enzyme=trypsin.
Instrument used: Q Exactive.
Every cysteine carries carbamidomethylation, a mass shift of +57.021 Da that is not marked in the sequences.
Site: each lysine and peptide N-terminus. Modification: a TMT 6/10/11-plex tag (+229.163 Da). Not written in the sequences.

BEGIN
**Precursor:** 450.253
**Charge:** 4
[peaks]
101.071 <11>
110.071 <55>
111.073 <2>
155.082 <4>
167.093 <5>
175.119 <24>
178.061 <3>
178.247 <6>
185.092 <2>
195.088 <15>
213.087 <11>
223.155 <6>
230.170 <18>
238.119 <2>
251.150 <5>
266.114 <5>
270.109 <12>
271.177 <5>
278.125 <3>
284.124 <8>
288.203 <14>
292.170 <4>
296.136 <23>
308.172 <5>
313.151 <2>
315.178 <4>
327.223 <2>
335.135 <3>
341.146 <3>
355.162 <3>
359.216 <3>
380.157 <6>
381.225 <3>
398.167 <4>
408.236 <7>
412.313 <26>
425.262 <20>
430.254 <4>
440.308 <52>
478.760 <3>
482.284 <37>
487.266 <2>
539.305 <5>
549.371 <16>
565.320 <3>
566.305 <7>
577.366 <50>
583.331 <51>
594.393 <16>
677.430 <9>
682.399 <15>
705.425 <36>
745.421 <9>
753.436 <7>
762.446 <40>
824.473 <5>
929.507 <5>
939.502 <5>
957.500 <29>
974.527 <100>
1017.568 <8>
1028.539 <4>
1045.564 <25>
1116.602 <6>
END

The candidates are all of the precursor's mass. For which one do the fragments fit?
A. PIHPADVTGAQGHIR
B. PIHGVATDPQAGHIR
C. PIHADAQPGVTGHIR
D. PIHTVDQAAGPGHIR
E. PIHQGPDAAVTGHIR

Which one? E, PIHQGPDAAVTGHIR. Ion types: b and y; matched: 7 for A, 7 for B, 11 for C, 7 for D and 19 for E.

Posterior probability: 99%
Fragment assignments: y1 175.119; y2 288.203; y3 425.262; y4 482.284; y5 583.331; y5++ 292.170; y6 682.399; y7 753.436; y8 824.473; y9 939.502; b1 327.223; b2 440.308; b3 577.366; b4 705.425; b5 762.446; b6++ 430.254; b7 974.527; b8 1045.564; b9 1116.602; y2-NH3 271.177; y3-NH3 408.236; y5-H2O 565.320; y5-NH3 566.305; b5-NH3 745.421; b7-NH3 957.500; b7-H2O++ 478.760; b8-NH3 1028.539; a2 412.313; a3 549.371; a4 677.430; a8 1017.568; GP internal 155.082; GH-CO internal 167.093; PD-CO internal 185.092; GH internal 195.088; PD internal 213.087; IH-CO internal 223.155; IH internal 251.150; GPD internal 270.109; TGH-H2O internal 278.125; PDA internal 284.124; TGH internal 296.136; GHI internal 308.172; GPDA internal 341.146; PDAA internal 355.162; QGPD internal 398.167; imm. Q 101.071; imm. H 110.071; cleaved tag 230.170; imm. H M+1 111.073